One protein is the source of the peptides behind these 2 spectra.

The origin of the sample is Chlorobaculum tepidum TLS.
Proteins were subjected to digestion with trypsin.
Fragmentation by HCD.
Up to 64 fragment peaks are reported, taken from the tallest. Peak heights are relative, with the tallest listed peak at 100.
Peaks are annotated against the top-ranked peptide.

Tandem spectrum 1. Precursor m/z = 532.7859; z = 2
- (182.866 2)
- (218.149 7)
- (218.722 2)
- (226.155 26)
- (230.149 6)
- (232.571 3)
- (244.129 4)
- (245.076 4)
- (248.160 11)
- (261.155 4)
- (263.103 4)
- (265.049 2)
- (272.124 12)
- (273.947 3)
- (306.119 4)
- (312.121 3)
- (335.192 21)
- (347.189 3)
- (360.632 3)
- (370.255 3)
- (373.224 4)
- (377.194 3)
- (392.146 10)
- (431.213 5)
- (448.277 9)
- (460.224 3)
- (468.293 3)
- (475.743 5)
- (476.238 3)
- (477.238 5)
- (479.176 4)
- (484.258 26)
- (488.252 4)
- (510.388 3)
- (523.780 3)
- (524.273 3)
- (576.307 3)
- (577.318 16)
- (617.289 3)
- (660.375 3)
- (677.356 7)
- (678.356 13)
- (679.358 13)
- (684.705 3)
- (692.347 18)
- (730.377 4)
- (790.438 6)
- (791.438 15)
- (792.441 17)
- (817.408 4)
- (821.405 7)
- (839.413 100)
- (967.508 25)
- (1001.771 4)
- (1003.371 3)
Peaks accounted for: 226.155: b2, 230.149: y2-H2O, 245.076: int DE, 248.160: y2, 263.103: int FD, 335.192: y3, 373.224: b3, 392.146: int FDE, 431.213: int ELST, 448.277: y4, 475.743: y8-NH3 2+, 484.258: y8 2+, 488.252: b4, 523.780: precursor-H2O 2+, 524.273: precursor-NH3 2+, 577.318: y5, 617.289: b5, 692.347: y6, 730.377: b6, 817.408: b7, 821.405: y7-H2O, 839.413: y7, 967.508: y8
Top candidate: PKFDELSTK, probability 99%

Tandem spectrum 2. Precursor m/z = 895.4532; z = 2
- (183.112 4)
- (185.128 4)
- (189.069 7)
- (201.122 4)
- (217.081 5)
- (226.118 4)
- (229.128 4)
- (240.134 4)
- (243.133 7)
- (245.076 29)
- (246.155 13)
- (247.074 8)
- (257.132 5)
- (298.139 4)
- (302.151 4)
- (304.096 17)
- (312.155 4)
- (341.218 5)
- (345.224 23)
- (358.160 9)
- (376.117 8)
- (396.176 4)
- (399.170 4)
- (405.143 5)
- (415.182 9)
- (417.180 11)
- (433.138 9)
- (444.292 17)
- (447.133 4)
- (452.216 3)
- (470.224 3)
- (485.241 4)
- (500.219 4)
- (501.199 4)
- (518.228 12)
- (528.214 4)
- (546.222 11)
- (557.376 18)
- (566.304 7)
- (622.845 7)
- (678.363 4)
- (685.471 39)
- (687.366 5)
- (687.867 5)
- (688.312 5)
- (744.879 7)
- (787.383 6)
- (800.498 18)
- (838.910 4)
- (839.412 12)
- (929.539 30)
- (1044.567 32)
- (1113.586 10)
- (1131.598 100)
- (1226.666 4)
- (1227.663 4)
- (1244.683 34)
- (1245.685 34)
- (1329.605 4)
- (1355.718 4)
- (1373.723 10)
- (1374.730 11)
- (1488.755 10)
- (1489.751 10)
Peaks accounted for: 183.112: int LS-H2O, 189.069: int GM, 201.122: int LS, 217.081: int DE-CO, 229.128: y2-NH3, 243.133: int EL, 245.076: int DE, 246.155: y2, 247.074: int MD, 302.151: b3, 304.096: int GMD, 345.224: y3, 358.160: int DEL, 376.117: int MDE, 399.170: b4-H2O, 417.180: b4, 433.138: int GMDE, 444.292: y4, 447.133: int SDED, 518.228: a5, 528.214: b5-H2O, 546.222: b5, 557.376: y5, 566.304: y10 2+, 622.845: y11 2+, 678.363: y12-H2O 2+, 685.471: y6, 687.366: y12 2+, 687.867: y12 2+ isotope, 744.879: y13 2+, 800.498: y7, 838.910: y15 2+, 929.539: y8, 1044.567: y9, 1113.586: y10-H2O, 1131.598: y10, 1226.666: y11-H2O, 1227.663: y11-NH3, 1244.683: y11, 1245.685: y11 isotope, 1355.718: y12-H2O, 1373.723: y12, 1374.730: y12 isotope, 1488.755: y13, 1489.751: y13 isotope
Top candidate: LGMDELSDEDKLVVAR, probability 99%

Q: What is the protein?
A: ATP synthase subunit beta 2 (atpD2, Q8KAC9).

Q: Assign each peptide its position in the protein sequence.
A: PKFDELSTK (116-124), LGMDELSDEDKLVVAR (380-395).

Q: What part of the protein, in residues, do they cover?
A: They account for 25 of the protein's 462 residues (5%).